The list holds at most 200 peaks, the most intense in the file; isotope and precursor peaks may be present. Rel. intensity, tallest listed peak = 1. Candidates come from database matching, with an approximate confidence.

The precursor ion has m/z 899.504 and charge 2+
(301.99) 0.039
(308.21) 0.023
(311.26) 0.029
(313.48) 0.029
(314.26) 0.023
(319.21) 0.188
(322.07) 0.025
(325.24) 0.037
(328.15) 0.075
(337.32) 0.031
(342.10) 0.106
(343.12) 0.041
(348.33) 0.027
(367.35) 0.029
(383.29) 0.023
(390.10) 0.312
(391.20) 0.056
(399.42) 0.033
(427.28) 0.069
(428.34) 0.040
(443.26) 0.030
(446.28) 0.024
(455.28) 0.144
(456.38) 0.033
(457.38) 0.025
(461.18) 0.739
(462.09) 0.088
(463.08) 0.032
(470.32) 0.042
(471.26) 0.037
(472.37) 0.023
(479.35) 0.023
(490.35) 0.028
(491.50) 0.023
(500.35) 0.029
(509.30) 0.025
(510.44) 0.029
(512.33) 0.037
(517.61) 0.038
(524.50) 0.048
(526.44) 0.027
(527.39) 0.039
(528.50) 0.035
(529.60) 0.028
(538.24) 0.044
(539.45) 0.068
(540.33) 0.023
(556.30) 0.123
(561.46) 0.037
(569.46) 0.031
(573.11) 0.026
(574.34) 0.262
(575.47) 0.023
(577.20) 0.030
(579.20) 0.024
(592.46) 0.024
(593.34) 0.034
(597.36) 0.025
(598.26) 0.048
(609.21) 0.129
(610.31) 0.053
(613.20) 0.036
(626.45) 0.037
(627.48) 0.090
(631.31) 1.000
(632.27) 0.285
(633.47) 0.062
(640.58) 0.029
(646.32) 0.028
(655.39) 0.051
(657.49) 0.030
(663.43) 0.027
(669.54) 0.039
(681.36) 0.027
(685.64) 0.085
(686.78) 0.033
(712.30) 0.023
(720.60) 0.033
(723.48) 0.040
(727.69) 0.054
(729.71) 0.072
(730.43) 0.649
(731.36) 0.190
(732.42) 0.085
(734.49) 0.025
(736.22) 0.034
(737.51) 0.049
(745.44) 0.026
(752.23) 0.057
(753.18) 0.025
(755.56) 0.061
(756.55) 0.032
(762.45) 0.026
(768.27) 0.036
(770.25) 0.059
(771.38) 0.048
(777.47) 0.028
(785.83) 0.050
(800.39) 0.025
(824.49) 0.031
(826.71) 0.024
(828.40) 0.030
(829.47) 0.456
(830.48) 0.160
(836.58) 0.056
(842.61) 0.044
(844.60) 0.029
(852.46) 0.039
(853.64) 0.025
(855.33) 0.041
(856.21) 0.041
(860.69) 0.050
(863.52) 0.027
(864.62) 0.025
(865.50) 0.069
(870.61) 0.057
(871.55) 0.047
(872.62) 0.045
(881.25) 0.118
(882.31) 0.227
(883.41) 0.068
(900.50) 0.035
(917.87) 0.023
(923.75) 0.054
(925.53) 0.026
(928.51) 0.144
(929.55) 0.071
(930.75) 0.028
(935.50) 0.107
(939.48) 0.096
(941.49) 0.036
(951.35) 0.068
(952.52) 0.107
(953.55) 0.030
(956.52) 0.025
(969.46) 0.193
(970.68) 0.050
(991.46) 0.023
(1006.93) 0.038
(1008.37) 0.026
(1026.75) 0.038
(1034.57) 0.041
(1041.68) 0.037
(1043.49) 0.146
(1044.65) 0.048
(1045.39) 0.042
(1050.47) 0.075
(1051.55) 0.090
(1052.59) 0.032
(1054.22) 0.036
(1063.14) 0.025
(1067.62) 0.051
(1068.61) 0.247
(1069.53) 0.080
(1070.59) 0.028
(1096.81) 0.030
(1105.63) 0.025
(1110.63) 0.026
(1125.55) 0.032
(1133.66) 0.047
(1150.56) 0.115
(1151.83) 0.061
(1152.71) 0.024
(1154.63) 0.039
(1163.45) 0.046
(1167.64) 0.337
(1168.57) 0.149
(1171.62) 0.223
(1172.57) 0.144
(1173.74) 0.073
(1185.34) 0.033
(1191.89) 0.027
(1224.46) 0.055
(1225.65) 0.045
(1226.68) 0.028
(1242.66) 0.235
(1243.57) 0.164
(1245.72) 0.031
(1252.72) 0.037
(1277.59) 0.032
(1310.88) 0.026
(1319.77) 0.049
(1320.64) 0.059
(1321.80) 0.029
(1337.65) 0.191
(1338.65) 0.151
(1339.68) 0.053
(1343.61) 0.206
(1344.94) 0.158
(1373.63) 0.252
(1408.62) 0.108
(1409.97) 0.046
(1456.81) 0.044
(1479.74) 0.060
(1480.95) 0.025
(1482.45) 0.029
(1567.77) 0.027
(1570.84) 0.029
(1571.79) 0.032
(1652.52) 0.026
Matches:
1. NINLTAQDVVVGIAASGR [99%]
Modifications: none | Chemical formula: C76H132N24O26 | Theoretical neutral mass: 1796.9745 Da | Intensity explained: 58% | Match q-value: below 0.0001 | Protein match: N-acetylmuramic acid 6-phosphate etherase (murQ, P76535) | Species: Escherichia coli | Precursor neutral mass: 1796.993 Da | Stretches of unproven order: N1-I2, S16-R18
Fragment matches:
- y3, 319.21
- y4, 390.10
- y5, 461.18
- y6, 574.34
- y7, 631.31
- y8, 730.43
- y9, 829.47
- y10, 928.51
- y11, 1043.49
- y12, 1171.62
- y13, 1242.66
- y14, 1343.61
- y15, 1456.81
- y16, 1570.84
- b3, 342.10
- b4, 455.28
- b5, 556.30
- b6, 627.48
- b9, 969.46
- b10, 1068.61
- b11, 1167.64
- b13, 1337.65
- b14, 1408.62
- b15, 1479.74
- y12-NH3, 1154.63
- b5-H2O, 538.24
- b6-H2O, 609.21
- b8-H2O, 852.46
- b9-NH3, 952.52
- b10-NH3, 1051.55
- b11-NH3, 1150.56
- b13-NH3, 1320.64
- a4, 427.28
- y4 isotope, 391.20
- b4 isotope, 456.38
- y5 isotope, 462.09
- y6 isotope, 575.47
- y7 isotope, 632.27
- y8 isotope, 731.36
- y9 isotope, 830.48
- b8-H2O isotope, 853.64
- y10 isotope, 929.55
- b9-NH3 isotope, 953.55
- y11 isotope, 1044.65
- b10-NH3 isotope, 1052.59
- b10 isotope, 1069.53
- b11 isotope, 1168.57
- y12 isotope, 1172.57
- y13 isotope, 1243.57
- b13-NH3 isotope, 1321.80
- b13 isotope, 1338.65
- y16 isotope, 1571.79

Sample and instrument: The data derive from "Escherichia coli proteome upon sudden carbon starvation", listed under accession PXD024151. organism=Escherichia coli. Enzyme: trypsin. Note that the data were acquired on LTQ Orbitrap Elite with CID fragmentation. Low-resolution MS/MS; allow 0.5 m/z on fragment masses.